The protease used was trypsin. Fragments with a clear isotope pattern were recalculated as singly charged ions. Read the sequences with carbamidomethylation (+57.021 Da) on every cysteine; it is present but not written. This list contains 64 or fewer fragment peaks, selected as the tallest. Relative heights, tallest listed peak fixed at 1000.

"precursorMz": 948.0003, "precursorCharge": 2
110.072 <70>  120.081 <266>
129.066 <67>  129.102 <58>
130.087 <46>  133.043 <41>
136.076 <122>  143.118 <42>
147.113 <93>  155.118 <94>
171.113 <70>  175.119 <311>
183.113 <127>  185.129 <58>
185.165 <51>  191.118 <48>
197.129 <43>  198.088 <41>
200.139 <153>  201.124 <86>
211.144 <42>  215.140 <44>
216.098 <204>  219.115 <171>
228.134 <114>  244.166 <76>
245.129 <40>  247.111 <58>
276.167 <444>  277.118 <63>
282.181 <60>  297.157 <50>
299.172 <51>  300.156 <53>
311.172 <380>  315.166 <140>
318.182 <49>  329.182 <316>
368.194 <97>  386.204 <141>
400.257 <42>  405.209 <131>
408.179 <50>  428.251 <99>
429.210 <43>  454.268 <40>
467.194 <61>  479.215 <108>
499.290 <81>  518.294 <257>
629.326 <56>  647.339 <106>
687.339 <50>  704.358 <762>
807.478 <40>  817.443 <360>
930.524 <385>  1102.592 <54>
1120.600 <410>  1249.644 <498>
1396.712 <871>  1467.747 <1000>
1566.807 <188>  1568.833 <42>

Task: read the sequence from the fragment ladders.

The neutral mass calculated from the precursor m/z 948.0003 and charge 2+ is 1893.986 Da.

y ions: C-terminus first, starting mass water plus a proton (19.018):
y1 175.119: +156.101 = R
y2 276.167: +101.048 = T
y3 405.209: +129.042 = E
y4 518.294: +113.085 = L/I
y5 647.339: +129.045 = E
y6 704.358: +57.019 = G
y7 817.443: +113.085 = L/I
y8 930.524: +113.081 = L/I
y9 1120.600: +190.076 = W(+3.99)
y10 1249.644: +129.044 = E
y11 1396.712: +147.068 = F
y12 1467.747: +71.035 = A
y13 1566.807: +99.060 = V
Difference between MH+ and the last y ion: 328.19 = a stretch that the mass alone does not identify

Reading from the N-terminal end, the b series starts at a proton (1.007):
b2 201.124: +200.117 = perhaps L/I + S, or T + V (order unknown)
b3 329.182: +128.058 = Q
b4 428.251: +99.069 = V
b5 499.290: +71.039 = A

Combined: <gap 200.117>QVAFEW[+3.9949]LLGELETR. These steps give only the mass of each gap. I and L are not distinguished.

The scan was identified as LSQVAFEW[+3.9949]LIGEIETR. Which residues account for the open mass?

LS weighs 200.116, for the gap of 200.117.
Peptide mass: 1893.984 Da (calculated).

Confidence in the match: 90%
Annotated peaks:
mz,ion
175.119,y1
276.167,y2
405.209,y3
518.294,y4
647.339,y5
704.358,y6
817.443,y7
930.524,y8
1120.600,y9
1249.644,y10
1396.712,y11
1467.747,y12
1566.807,y13
201.124,b2
329.182,b3
428.251,b4
499.290,b5
1102.592,y9-18
183.113,b2-18
311.172,b3-18
629.326,b6-17
400.257,a4
143.118,int(VA-28)
171.113,int(VA)
191.118,int(AF-28)
198.088,int(SQ-18)
200.139,int(QV-28)
216.098,int(SQ)
219.115,int(AF)
228.134,int(QV)
277.118,int(FE)
297.157,int(SQV-18)
299.172,int(QVA)
300.156,int(IGE)
315.166,int(SQV)
318.182,int(VAF)
386.204,int(SQVA)
467.194,int(FEW[+3.9949])
120.081,imm(F)